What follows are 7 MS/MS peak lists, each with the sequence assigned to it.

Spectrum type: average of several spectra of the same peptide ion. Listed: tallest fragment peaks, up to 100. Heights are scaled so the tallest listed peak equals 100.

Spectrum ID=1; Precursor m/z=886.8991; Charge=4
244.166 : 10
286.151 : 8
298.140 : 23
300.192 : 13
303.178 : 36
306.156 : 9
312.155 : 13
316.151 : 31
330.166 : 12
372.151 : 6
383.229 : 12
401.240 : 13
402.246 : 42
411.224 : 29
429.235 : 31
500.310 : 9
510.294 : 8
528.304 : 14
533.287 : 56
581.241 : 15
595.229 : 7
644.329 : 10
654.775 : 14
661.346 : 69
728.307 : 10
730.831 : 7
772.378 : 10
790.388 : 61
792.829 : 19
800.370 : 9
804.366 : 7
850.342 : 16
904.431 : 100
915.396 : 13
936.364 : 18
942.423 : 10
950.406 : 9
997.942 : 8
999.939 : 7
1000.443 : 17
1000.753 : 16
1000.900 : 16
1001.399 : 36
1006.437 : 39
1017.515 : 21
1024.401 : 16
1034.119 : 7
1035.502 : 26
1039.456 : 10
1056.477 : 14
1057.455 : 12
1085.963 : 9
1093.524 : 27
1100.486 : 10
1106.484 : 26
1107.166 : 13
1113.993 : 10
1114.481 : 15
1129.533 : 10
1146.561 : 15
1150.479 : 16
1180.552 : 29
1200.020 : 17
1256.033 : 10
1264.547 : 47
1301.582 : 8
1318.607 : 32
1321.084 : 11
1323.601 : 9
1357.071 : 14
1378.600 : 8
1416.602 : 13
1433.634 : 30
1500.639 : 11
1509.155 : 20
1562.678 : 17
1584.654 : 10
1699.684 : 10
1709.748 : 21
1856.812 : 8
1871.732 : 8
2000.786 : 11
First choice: VESLVPAHC[Carbamidomethyl]EGGSIDHFFEN[Deamidated]GDELNEQMVQR
Assignment confidence: very strong
Molecular formula: C150H226N42O54S2 | Calculated monoisotopic mass: 3543.5671 Da | Cleavages seen: 18 of 30
Peak assignments:
y2-NH3 286.151
b3-H2O 298.140
int. SLV 300.192
y2 303.178
int. PAH 306.156
int. ESL-H2O 312.155
b3 316.151
int. ESL 330.166
int. NEQ 372.151
a4 401.240
y3 402.246
b4-H2O 411.224
b4 429.235
a5 500.310
b5-H2O 510.294
b5 528.304
y4 533.287
int. PAHC[Carbamidomethyl]E 595.229
y5 661.346
y6-H2O 772.378
y6 790.388
y7 904.431
y24³⁺ 950.406
y26³⁺ 1006.437
y8 1017.515
y27³⁺ 1039.456
b19²⁺ 1056.477
b20²⁺ 1113.993
b20²⁺ M+1 1114.481
y9-NH3 1129.533
y9 1146.561
b22²⁺ 1200.020
b23-NH3²⁺ 1256.033
b23²⁺ 1264.547
y11-NH3 1301.582
y11 1318.607
b24²⁺ 1321.084
b13 1323.601
y12-NH3 1416.602
y12 1433.634
y26-NH3²⁺ 1500.639
y26²⁺ 1509.155
y13 1562.678
y14 1709.748
y15 1856.812

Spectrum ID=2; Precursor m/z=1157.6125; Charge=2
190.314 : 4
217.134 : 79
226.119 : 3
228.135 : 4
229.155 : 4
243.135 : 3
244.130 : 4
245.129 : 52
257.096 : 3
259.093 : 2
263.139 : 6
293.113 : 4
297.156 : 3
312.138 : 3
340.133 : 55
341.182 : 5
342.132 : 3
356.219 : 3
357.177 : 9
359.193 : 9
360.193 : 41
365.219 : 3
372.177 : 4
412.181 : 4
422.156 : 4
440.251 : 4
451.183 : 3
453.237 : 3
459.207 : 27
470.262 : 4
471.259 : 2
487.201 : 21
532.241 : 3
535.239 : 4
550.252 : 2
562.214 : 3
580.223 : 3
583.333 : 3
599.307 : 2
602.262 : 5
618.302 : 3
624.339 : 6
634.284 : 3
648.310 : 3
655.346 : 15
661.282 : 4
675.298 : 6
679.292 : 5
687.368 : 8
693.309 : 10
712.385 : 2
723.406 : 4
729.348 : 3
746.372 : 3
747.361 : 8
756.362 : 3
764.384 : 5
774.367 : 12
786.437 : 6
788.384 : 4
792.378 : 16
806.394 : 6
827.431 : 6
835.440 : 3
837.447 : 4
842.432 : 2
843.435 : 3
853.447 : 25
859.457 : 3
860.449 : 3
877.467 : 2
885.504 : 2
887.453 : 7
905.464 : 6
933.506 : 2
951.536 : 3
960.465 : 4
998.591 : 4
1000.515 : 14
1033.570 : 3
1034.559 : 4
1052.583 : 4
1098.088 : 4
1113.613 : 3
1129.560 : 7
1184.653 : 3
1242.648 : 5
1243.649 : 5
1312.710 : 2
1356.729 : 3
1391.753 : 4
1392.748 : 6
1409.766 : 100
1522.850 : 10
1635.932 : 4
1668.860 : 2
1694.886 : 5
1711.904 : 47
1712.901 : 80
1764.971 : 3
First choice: VGTYEELIPQADLVVNLTPDK
Assignment confidence: very strong
Molecular formula: C104H168N24O35 | Calculated monoisotopic mass: 2313.2104 Da | Cleavages seen: 12 of 20
Peak assignments:
y2-H2O 244.130
int. PQA 297.156
y3-H2O 341.182
int. ELI 356.219
y3 359.193
int. EEL 372.177
int. PQAD 412.181
int. YEE 422.156
int. GTYE 451.183
b5-H2O 532.241
int. YEEL 535.239
b5 550.252
int. PQADLV 624.339
b6-H2O 661.282
b6 679.292
y6 687.368
a7 764.384
b7-H2O 774.367
y7 786.437
b7 792.378
a8 877.467
y8 885.504
b8-H2O 887.453
b8 905.464
y9 998.591
y10 1113.613
y11 1184.653
y12 1312.710
y13-H2O 1391.753
y13-NH3 1392.748
y13 1409.766
y14 1522.850
y15 1635.932
y16 1764.971

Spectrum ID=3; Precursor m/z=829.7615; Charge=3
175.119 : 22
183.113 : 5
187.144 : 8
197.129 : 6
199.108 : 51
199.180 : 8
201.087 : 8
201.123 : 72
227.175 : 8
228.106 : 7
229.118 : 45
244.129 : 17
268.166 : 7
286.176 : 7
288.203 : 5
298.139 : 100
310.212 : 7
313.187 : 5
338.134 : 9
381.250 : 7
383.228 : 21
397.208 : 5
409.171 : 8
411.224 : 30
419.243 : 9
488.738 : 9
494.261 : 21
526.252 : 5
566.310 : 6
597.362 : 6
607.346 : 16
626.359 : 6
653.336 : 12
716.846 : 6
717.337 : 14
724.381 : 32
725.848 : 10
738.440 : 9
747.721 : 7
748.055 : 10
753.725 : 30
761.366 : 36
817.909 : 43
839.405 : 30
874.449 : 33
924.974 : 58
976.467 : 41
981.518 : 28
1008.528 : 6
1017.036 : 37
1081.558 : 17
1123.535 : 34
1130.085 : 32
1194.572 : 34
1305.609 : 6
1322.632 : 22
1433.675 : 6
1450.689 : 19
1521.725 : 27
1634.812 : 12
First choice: VEPEALTLLAQQAFHDASFMLR
Assignment confidence: very strong
Molecular formula: C112H175N29O33S | Calculated monoisotopic mass: 2486.2628 Da | Cleavages seen: 19 of 21
Peak assignments:
y1 175.119
int. LL-CO 199.180
int. EA 201.087
a2 201.123
int. LL 227.175
b2 229.118
int. ALT-H2O 268.166
int. ALT 286.176
y2 288.203
int. PEA 298.139
int. LAQ 313.187
int. PEAL 411.224
y3 419.243
y8²⁺ 488.738
b5 526.252
y4 566.310
y12-H2O²⁺ 716.846
y12-NH3²⁺ 717.337
y6 724.381
y12²⁺ 725.848
y20³⁺ 753.725
y13²⁺ 761.366
y14²⁺ 817.909
y7 839.405
y15²⁺ 874.449
y16²⁺ 924.974
y8 976.467
y17²⁺ 981.518
y18-NH3²⁺ 1008.528
y18²⁺ 1017.036
y19²⁺ 1081.558
y9 1123.535
y20²⁺ 1130.085
y10 1194.572
y11-NH3 1305.609
y11 1322.632
y12-NH3 1433.675
y12 1450.689
y13 1521.725
y14 1634.812

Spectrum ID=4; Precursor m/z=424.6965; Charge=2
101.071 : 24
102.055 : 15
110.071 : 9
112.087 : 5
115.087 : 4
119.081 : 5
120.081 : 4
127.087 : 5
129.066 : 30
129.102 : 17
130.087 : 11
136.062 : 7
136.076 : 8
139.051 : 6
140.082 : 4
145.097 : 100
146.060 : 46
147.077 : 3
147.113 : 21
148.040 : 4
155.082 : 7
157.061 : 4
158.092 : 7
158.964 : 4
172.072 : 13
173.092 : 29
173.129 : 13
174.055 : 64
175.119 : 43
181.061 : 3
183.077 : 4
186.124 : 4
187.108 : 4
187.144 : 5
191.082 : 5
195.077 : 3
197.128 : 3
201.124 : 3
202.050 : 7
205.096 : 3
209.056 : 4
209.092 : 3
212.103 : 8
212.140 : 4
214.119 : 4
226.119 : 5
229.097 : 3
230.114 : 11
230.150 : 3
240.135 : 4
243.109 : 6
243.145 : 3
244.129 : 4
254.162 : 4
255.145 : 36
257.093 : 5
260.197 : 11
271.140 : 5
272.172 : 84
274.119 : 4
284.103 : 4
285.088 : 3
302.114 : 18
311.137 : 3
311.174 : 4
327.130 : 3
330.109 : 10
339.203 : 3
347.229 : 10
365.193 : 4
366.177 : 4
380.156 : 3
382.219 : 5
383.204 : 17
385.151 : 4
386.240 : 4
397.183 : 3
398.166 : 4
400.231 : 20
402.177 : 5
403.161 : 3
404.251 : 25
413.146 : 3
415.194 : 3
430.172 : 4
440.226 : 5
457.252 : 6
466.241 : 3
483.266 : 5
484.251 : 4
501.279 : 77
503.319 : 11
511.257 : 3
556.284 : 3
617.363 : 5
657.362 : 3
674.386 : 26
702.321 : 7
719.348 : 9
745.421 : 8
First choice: VGGGGSDGSR
Assignment confidence: strong
Molecular formula: C31H53N13O15 | Calculated monoisotopic mass: 847.3784 Da | Cleavages seen: 4 of 9
Peak assignments:
R-NH3 immonium 112.087
a2 129.102
y1-NH3 158.092
y1 175.119
a3 186.124
b3 214.119
a4 243.145
b4 271.140
b6-H2O 397.183
b6 415.194

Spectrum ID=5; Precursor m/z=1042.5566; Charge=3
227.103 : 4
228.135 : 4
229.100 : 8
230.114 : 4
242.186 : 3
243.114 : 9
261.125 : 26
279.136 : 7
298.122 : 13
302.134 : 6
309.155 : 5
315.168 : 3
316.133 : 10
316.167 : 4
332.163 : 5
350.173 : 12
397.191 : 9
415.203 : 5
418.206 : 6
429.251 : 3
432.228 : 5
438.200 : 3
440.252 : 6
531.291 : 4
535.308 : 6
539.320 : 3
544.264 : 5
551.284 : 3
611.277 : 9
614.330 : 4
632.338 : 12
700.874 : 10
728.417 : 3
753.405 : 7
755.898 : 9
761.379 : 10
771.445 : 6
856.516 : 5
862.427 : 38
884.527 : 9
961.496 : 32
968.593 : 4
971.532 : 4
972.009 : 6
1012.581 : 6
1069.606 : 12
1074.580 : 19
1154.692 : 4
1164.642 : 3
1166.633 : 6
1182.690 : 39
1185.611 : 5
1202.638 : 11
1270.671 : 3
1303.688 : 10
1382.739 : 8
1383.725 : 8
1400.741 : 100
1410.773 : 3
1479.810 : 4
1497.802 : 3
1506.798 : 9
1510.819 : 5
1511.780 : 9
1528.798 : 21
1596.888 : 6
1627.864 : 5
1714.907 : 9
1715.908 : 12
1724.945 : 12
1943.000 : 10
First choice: VDIKPFAIQGLPMSVQ[Deamidated]PTQLVTETLNER
Assignment confidence: very strong
Molecular formula: C139H229N35O44S | Calculated monoisotopic mass: 3124.6478 Da | Cleavages seen: 17 of 27
Peak assignments:
int. Q[Deamidated]P 227.103
int. LN 228.135
int. PM 229.100
int. TQ 230.114
int. IK 242.186
int. PMS-H2O 298.122
int. PMS 316.133
int. PFA 316.167
int. PMSV 415.203
y3 418.206
int. PFAI 429.251
int. PTQL 440.252
y4 531.291
b10²⁺ 535.308
int. PTQLV 539.320
y5-H2O 614.330
y5 632.338
y12²⁺ 700.874
y6 761.379
b7 771.445
y7 862.427
b8 884.527
y8 961.496
b9 1012.581
b10 1069.606
y9 1074.580
a11 1154.692
b11 1182.690
y10-NH3 1185.611
y10 1202.638
y11 1303.688
y12-H2O 1382.739
y12-NH3 1383.725
y12 1400.741
b13 1410.773
b14-H2O 1479.810
y13-H2O 1511.780
b15 1596.888

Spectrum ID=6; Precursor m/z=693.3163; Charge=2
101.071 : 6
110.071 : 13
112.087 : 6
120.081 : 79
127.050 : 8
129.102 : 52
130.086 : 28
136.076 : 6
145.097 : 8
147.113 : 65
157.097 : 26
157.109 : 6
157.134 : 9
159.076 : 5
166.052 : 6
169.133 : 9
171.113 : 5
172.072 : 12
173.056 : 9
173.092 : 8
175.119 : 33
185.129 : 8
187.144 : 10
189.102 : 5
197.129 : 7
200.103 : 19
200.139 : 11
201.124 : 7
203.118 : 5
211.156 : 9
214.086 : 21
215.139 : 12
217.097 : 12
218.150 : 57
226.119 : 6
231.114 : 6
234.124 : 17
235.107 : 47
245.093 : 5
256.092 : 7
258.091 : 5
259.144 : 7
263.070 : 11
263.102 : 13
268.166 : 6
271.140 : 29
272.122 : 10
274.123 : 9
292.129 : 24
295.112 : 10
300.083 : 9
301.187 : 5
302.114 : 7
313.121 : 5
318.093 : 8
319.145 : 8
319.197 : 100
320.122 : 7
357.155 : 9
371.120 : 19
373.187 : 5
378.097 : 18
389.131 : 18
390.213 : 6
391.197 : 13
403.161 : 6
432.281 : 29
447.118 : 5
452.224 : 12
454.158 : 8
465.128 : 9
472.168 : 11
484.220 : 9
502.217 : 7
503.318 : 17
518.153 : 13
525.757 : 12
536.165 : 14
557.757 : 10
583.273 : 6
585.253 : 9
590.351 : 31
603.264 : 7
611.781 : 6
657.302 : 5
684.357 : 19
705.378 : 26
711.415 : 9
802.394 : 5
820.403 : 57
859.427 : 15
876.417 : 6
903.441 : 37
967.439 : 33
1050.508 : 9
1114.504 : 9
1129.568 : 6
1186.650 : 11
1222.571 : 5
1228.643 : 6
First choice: VGN[Deamidated]FM[Oxidation]DDSAITAK
Assignment confidence: very strong
Molecular formula: C58H92N14O23S | Calculated monoisotopic mass: 1384.6180 Da | Cleavages seen: 11 of 12
Peak assignments:
F immonium 120.081
a2 129.102
y1-NH3 130.086
int. TA-CO 145.097
y1 147.113
b2 157.097
int. AI-CO 157.134
int. SA 159.076
int. GN[Deamidated] 173.056
int. TA 173.092
int. AI 185.129
int. IT-CO 187.144
int. IT-H2O 197.129
y2-H2O 200.139
y2-NH3 201.124
int. IT 215.139
y2 218.150
int. N[Deamidated]F-CO 235.107
int. M[Oxidation]D 263.070
int. N[Deamidated]F 263.102
b3 272.122
int. FM[Oxidation] 295.112
int. DDS-H2O 300.083
y3-H2O 301.187
int. DDS 318.093
y3 319.197
int. GN[Deamidated]F 320.122
int. M[Oxidation]DD 378.097
int. DDSA 389.131
y4 432.281
y9-CH4SO²⁺ 452.224
int. M[Oxidation]DDS 465.128
y9²⁺ 484.220
y5 503.318
y10-CH4SO²⁺ 525.757
y10²⁺ 557.757
y6 590.351
y7 705.378
y8-H2O 802.394
y8 820.403
y9-CH4SO 903.441
y9 967.439
y10-CH4SO 1050.508
y10 1114.504
y12-CH4SO 1222.571

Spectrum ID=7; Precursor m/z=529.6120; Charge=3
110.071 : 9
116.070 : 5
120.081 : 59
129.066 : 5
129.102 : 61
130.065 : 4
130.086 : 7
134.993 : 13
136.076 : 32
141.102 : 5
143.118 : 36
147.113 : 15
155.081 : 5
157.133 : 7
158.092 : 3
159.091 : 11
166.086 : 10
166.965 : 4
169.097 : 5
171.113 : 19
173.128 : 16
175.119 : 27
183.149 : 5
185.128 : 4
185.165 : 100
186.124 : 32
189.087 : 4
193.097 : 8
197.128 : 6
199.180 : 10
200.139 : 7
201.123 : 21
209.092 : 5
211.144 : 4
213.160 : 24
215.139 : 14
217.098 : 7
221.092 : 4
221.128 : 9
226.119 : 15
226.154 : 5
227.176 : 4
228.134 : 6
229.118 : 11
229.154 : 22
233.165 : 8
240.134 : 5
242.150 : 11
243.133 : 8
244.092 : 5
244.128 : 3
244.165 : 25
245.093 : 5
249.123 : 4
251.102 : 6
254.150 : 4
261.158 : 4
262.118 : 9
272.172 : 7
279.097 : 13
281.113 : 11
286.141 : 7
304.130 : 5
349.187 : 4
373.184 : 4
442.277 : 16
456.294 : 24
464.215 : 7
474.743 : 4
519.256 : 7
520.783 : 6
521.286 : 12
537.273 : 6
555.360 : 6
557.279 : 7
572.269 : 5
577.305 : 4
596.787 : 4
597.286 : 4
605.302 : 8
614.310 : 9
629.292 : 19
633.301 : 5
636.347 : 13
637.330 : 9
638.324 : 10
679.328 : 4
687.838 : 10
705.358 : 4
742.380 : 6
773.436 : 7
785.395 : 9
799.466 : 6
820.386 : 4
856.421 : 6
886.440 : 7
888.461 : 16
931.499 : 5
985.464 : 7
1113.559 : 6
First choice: VIFNKENIGKYDF
Assignment confidence: very strong
Molecular formula: C75H111N17O21 | Calculated monoisotopic mass: 1585.8140 Da | Cleavages seen: 10 of 12
Peak assignments:
F immonium 120.081
Y immonium 136.076
y1 166.086
a2 185.165
b2 213.160
y2 281.113
int. GKY 349.187
int. GKYD 464.215
int. FNKE 519.256
y9²⁺ 557.279
y4 572.269
y10-H2O²⁺ 605.302
y10²⁺ 614.310
y5 629.292
y11-NH3²⁺ 679.328
y11²⁺ 687.838
y6 742.380
y7 856.421
y8 985.464
y9 1113.559

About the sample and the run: The sample originates from Escherichia coli. MS2 fragmentation method: HCD.